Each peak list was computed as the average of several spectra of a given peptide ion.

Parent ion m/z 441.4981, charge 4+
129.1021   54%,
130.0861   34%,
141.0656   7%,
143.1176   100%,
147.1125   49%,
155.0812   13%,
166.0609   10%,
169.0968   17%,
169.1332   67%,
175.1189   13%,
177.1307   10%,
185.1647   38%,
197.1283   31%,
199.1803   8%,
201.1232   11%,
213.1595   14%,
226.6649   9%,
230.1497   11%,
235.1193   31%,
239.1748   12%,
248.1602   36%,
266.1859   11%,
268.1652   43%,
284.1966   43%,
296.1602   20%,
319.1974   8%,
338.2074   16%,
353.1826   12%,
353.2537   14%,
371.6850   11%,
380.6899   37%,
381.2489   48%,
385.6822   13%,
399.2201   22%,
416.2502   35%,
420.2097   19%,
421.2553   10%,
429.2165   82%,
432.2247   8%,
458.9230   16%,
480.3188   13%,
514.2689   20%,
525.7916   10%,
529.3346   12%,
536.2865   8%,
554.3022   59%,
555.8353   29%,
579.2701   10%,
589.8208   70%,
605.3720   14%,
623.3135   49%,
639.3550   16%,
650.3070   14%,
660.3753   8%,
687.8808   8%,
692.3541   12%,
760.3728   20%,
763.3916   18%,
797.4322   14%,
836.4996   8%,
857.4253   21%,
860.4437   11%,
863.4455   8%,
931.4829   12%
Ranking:
* AVIPVAGLGM(+57.02)HMLPATK (80%)
* (+57.02)-AVIPVAGLGMHMLPATK (15%)
Same sequence; the site is what is uncertain.
What each peak is (best match): 129.1021: y_1-H2O | 130.0861: y_1-NH3 | 143.1176: a_2 | 147.1125: y_1 | 230.1497: y_2-H2O | 248.1602: y_2 | 266.1859: b_3-H2O | 268.1652: internal-PVA | 284.1966: b_3 | 319.1974: y_3 | 353.2537: a_4 | 381.2489: b_4 | 399.2201: y_7 2+ | 416.2502: y_4 | 480.3188: b_5 | 529.3346: y_5 | 660.3753: y_6 | 797.4322: y_7

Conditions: The sample was sourced from Escherichia coli. MS2 fragmentation method: HCD.